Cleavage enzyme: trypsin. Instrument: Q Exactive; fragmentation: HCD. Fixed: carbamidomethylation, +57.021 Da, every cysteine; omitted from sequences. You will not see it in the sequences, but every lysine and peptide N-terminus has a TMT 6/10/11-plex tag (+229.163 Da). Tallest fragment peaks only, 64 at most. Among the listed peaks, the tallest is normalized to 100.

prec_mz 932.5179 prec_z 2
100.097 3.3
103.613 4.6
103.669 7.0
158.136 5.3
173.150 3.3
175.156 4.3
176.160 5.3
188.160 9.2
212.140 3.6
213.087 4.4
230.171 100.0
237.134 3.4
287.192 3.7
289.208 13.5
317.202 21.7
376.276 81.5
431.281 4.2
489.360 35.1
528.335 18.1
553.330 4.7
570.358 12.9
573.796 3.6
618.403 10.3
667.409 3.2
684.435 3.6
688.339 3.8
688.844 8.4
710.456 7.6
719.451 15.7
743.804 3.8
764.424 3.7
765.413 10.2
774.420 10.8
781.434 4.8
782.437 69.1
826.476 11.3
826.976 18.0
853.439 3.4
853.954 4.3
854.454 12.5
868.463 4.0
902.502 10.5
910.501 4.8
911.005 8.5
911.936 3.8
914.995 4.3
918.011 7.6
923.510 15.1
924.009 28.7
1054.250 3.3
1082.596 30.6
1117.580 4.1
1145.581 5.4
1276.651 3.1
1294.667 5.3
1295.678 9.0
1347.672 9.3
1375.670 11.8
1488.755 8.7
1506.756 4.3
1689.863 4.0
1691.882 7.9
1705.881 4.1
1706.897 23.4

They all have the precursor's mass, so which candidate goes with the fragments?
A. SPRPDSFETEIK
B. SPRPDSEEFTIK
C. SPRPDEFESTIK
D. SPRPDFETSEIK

A, peptide SPRPDSFETEIK.

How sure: very high, 99%
Assigned peaks: 213.087 = internal PD | 230.171 = intact tag | 289.208 = a1 | 317.202 = b1 | 376.276 = y1 | 489.360 = y2 | 553.330 = b3-NH3 | 570.358 = b3 | 618.403 = y3 | 667.409 = b4 | 688.339 = b10^2 | 719.451 = y4 | 764.424 = b5-H2O | 765.413 = b5-NH3 | 774.420 = y11^2 | 782.437 = b5 | 923.510 = p-H2O^2 | 924.009 = p-NH3^2 | 1082.596 = y7 | 1117.580 = a8 | 1145.581 = b8 | 1294.667 = y9 | 1347.672 = a10 | 1375.670 = b10 | 1488.755 = b11